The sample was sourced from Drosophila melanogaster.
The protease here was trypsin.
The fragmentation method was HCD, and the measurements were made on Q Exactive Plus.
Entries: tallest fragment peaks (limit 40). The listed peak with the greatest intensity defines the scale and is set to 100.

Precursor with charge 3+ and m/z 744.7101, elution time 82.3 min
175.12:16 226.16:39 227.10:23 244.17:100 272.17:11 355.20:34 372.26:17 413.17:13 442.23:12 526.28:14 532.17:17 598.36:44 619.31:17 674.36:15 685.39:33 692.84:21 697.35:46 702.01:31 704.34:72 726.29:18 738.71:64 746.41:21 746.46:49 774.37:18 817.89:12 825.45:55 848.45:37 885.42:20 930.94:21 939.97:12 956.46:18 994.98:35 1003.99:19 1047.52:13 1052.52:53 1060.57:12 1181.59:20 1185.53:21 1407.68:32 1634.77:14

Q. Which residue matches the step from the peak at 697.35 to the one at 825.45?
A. The spacing comes out at 128.10. That corresponds to lysine (K), residue mass 128.09.

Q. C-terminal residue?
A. Lysine [K].

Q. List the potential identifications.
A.
- KPEDNLKPEGEFYSPEKPK (confidence 99%)

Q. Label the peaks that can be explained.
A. y2 (244.17), y12^2+ (704.34), precursor-H2O^3+ (738.71), b7 (825.45), y18^2+ (1052.52), b6 (697.35), y5 (598.36), b2 (226.16), y7 (848.45), b17^2+ (994.98), b3 (355.20), y6 (685.39), y12 (1407.68), y18^3+ (702.01), b4-NH3^2+ (227.10), b12^2+ (692.84), b16^2+ (930.94), y10 (1181.59), y17^2+ (1003.99), b13^2+ (774.37), y3 (372.26), b11^2+ (619.31), b9^2+ (526.28), b14 (1634.77), int. PEGE (413.17), b14^2+ (817.89), int. SPEK (442.23)